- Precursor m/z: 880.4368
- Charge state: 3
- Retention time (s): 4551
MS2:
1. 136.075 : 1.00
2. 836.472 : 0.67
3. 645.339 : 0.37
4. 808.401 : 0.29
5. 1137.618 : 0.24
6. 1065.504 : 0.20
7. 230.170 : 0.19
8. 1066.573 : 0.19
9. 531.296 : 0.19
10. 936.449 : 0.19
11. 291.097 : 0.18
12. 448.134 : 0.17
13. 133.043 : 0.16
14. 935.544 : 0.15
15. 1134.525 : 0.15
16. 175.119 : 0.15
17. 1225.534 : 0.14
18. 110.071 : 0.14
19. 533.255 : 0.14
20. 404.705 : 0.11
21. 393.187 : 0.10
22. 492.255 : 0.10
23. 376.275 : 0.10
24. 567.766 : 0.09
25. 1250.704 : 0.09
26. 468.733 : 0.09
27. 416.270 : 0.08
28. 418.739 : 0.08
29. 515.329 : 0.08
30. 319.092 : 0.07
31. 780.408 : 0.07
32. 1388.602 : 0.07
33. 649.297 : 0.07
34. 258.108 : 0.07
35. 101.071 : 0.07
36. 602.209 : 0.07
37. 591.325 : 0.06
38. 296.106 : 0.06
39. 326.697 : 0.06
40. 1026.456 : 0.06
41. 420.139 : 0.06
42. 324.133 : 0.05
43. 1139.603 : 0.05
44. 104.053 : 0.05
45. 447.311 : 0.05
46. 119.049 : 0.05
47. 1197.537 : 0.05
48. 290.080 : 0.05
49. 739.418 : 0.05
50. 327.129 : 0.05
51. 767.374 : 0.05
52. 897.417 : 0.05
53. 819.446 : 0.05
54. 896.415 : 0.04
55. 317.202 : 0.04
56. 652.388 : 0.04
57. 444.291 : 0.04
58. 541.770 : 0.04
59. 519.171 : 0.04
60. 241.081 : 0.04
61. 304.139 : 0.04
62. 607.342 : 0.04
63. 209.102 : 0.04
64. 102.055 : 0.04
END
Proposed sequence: (tmt)-SVDNYQEC(cam)YLAMVPSHAVVAR via the M+1 peak - 90%
Molecular formula: C112[13C]4H181N30[15N]O35S2 | Calculated mass: 2637.2882 Da | Measured neutral mass: 2638.289 Da (M+1 peak)
Fragment matches: 101.071 = Imm-Q, 102.055 = Imm-E, 104.053 = Imm-M, 110.071 = Imm-H, 133.043 = Imm-C(cam), 136.075 = Imm-Y, 175.119 = y1, 209.102 = int HA, 230.170 = tag ion, 258.108 = int QE, 290.080 = int EC(cam), 317.202 = b1, 326.697 = y6²⁺, 393.187 = int PSHA, 416.270 = b2, 418.739 = y8²⁺, 444.291 = y4, 492.255 = int PSHAV, 515.329 = y5, 531.296 = b3, 591.325 = int PSHAVV, 645.339 = b4, 652.388 = y6, 739.418 = y7, 780.408 = a5, 808.401 = b5, 819.446 = y8-NH3, 836.472 = y8, 935.544 = y9, 1065.504 = b7, 1066.573 = y10, 1137.618 = y11, 1197.537 = a8, 1225.534 = b8, 1250.704 = y12, 1388.602 = b9

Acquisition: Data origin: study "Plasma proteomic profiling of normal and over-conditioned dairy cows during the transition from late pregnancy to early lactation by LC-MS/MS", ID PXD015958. Taxon: Bos taurus. Sample details: strain: Holstein; material: blood plasma. The proteins underwent trypsin digestion. Instrument | Q Exactive Plus.